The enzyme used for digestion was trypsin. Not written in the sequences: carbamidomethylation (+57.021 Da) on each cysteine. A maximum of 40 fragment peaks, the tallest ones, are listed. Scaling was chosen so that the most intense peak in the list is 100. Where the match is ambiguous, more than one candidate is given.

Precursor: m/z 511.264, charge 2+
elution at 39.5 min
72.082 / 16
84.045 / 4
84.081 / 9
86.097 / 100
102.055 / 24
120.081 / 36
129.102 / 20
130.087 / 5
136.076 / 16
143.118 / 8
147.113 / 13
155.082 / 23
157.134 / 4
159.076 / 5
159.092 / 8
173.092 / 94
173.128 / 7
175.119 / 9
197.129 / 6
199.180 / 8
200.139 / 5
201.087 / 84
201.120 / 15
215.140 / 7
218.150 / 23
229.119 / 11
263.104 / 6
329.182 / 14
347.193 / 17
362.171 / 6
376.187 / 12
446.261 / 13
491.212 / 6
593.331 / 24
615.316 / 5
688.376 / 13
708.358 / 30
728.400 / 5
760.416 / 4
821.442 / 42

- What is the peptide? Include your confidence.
  AELDFVEAK, probability 99%

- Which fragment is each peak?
  * 72.082 = imm(V)
* 84.045 = imm(E-H2O)
* 84.081 = imm(K-NH3)
* 86.097 = imm(L/I)
* 102.055 = imm(E)
* 120.081 = imm(F)
* 129.102 = y1-H2O
* 130.087 = y1-NH3
* 147.113 = y1
* 173.092 = a2
* 200.139 = y2-H2O
* 201.087 = b2
* 218.150 = y2
* 229.119 = internal-LD
* 263.104 = internal-DF
* 329.182 = y3-H2O
* 347.193 = y3
* 362.171 = internal-DFV
* 376.187 = internal-LDF
* 446.261 = y4
* 491.212 = internal-DFVE
* 593.331 = y5
* 708.358 = y6
* 821.442 = y7

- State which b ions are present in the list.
  b2.

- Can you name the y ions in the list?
  y1, y2, y3, y4, y5, y6 and y7.